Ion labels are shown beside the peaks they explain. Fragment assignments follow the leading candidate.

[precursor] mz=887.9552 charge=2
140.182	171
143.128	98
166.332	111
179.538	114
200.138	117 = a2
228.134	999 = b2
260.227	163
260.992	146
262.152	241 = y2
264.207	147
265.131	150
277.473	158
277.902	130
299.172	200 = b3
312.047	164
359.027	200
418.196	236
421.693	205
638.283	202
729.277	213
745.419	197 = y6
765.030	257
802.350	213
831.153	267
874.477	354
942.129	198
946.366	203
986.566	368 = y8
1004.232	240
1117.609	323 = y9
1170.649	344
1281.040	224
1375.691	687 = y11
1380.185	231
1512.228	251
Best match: LNATEEMLQQELLSR (confidence 0.99)
Formula: C74H127N21O27S; Theoretical neutral mass: 1773.8931 Da; Mass error: +1.5 ppm; Bond coverage: 7 of 14; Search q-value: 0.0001; Protein: Liprin-beta-1 (Ppfibp1, Q8C8U0); Residues: 148-162; Neutral mass: 1773.896 Da; Residues whose order the peaks leave open: L1-N2, L8-Q9, Q10-L13, S14-R15

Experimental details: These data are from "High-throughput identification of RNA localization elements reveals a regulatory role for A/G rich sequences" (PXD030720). Sample species: Mus musculus. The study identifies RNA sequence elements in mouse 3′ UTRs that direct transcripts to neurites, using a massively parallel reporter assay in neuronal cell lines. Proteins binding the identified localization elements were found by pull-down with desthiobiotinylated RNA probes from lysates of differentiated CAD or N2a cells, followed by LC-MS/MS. Desthiobiotinylated in vitro transcribed RNA probes on streptavidin beads incubated with differentiated CAD or N2a cell lysate; eluates TCA-precipitated, microwave-assisted trypsin digestion; nanoAcquity UPLC with Q Exactive, HCD; MaxQuant label-free. Conditions of this sample: material: RNA pull-down eluate from differentiated neuronal cell lysate; extract: desthiobiotinylated RNA affinity purification. Protein cleavage by trypsin. Instrument = Q Exactive HF. Note that fragments of known charge are reported as if singly charged.